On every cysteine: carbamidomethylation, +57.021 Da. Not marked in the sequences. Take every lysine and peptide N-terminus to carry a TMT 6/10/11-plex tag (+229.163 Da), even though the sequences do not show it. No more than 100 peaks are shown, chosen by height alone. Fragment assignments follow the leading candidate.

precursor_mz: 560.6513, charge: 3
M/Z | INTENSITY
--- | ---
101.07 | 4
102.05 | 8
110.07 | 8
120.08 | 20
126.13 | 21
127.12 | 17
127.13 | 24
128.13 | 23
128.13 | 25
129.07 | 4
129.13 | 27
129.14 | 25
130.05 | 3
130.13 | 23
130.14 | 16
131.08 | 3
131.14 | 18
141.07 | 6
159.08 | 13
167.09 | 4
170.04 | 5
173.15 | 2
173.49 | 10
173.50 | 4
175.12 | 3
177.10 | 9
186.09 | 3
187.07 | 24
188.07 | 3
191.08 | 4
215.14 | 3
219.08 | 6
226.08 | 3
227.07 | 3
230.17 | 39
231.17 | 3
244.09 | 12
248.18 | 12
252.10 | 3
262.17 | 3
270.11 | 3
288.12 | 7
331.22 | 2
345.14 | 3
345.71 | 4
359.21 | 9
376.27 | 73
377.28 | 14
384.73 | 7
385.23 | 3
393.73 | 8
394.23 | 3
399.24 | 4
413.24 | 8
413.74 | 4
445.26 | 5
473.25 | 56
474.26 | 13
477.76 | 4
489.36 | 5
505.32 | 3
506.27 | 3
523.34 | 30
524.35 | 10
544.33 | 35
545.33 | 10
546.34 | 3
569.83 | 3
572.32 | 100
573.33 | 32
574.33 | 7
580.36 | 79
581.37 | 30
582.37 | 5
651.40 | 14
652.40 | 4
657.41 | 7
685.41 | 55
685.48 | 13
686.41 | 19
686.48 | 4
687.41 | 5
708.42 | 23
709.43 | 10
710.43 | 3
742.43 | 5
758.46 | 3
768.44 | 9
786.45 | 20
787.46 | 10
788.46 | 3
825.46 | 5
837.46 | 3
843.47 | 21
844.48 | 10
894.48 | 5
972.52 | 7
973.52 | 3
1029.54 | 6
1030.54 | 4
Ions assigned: 376.27 is y1; 523.34 is y2; 262.17 is y2++; 580.36 is y3; 651.40 is y4; 708.42 is y5; 837.46 is y6; 894.48 is y7; 359.21 is b1; 473.25 is b2; 572.32 is b3; 685.41 is b4; 786.45 is b5; 843.47 is b6; 972.52 is b7; 1029.54 is b8; 768.44 is b5-H2O; 825.46 is b6-H2O; 331.22 is a1; 445.26 is a2; 544.33 is a3; 657.41 is a4; 758.46 is a5; 101.07 is int. GA-CO; 129.07 is int. GA; 131.08 is int. TG-CO; 141.07 is int. TG-H2O; 159.08 is int. TG; 186.09 is int. GAG; 187.07 is int. GE; 215.14 is int. LT; 226.08 is int. GEG-H2O; 244.09 is int. GEG; 270.11 is int. TGE-H2O; 288.12 is int. TGE; 345.14 is int. TGEG; 102.05 is immonium E; 120.08 is immonium F; 230.17 is whole tag; 126.13 is reporter; 127.12 is reporter; 127.13 is reporter; 128.13 is reporter; 128.13 is reporter; 129.13 is reporter; 129.14 is reporter; 130.13 is reporter; 130.14 is reporter; 131.14 is reporter; 188.07 is int. GE 13C; 231.17 is whole tag 13C; 377.28 is y1 13C; 474.26 is b2 13C; 524.35 is y2 13C; 545.33 is a3 13C; 546.34 is a3 13C2; 573.33 is b3 13C; 574.33 is b3 13C2; 581.37 is y3 13C; 582.37 is y3 13C2; 652.40 is y4 13C; 686.41 is b4 13C; 687.41 is b4 13C2; 709.43 is y5 13C; 710.43 is y5 13C2; 787.46 is b5 13C; 788.46 is b5 13C2; 844.48 is b6 13C; 973.52 is b7 13C; 1030.54 is b8 13C
Rank 1: ENVLTGEGAGFK (prob. 0.99)
Chemical formula: C69[13C]8H124N16[15N]2O23
Monoisotopic mass: 1678.9296 Da
Share of listed intensity explained: 88%
Bond coverage: 11 of 11
Observed mass: 1678.932 Da

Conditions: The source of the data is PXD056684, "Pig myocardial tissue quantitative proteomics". Sample from Sus scrofa domesticus. Sample conditions: strain: Large White; material: myocardial tissue. Protease for the digest: trypsin. The peptide ions were fragmented by HCD; the mass spectrometer was Orbitrap Fusion.